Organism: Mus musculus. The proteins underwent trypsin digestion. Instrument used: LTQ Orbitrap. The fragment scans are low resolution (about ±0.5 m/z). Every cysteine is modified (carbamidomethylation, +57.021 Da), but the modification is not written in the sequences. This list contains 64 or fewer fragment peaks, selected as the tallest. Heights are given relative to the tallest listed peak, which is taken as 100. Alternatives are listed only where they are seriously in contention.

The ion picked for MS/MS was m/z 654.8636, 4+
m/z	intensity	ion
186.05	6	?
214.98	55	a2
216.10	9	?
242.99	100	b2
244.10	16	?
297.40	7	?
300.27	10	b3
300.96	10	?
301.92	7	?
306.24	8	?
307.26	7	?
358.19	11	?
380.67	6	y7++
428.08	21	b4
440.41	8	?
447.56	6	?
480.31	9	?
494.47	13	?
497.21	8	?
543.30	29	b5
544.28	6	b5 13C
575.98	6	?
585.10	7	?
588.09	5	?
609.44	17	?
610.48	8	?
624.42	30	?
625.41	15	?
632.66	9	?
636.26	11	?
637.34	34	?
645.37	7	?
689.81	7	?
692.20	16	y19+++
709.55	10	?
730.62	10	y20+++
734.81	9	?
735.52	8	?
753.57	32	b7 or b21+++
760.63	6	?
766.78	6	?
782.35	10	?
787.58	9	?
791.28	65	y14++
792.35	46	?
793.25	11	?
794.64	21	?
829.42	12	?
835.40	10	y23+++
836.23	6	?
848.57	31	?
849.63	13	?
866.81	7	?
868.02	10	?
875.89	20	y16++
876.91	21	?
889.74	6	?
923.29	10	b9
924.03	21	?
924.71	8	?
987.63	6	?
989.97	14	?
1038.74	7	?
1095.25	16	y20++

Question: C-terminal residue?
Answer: K (lysine).

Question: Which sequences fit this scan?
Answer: LEGQDPLLGLPPRVEIEANKSVNK
Reliability: 99%